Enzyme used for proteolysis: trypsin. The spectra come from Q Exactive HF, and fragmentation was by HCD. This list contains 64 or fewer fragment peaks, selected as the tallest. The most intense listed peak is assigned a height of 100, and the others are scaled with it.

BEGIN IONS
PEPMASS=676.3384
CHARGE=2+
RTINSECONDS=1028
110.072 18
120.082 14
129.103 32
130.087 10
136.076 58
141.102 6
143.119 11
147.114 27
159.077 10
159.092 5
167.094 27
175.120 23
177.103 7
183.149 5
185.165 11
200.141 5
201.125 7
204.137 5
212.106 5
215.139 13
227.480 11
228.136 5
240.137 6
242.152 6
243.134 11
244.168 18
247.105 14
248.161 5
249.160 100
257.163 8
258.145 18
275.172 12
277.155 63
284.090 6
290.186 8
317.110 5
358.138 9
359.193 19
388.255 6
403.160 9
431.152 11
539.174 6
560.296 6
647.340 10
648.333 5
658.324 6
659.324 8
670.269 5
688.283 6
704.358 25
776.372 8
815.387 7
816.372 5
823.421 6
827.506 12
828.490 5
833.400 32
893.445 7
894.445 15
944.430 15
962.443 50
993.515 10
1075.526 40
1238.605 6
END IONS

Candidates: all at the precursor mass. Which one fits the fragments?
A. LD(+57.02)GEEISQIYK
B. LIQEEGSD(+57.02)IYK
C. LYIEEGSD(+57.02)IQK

(C)
The counts of b and y ions that match are 2 for A, 2 for B and 12 for C.

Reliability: high, 90%
Fragment matches: 129.103: y1-H2O, 130.087: y1-NH3, 136.076: imm Y, 147.114: y1, 215.139: internal-IE-CO, 242.152: internal-IQ, 243.134: internal-IE, 249.160: a2, 257.163: y2-H2O, 258.145: y2-NH3, 275.172: y2, 277.155: b2, 317.110: internal-GSD(+57.02), 388.255: y3, 560.296: y4, 647.340: y5, 648.333: b5, 704.358: y6, 815.387: y7-H2O, 816.372: y7-NH3, 833.400: y7, 944.430: y8-H2O, 962.443: y8, 1075.526: y9, 1238.605: y10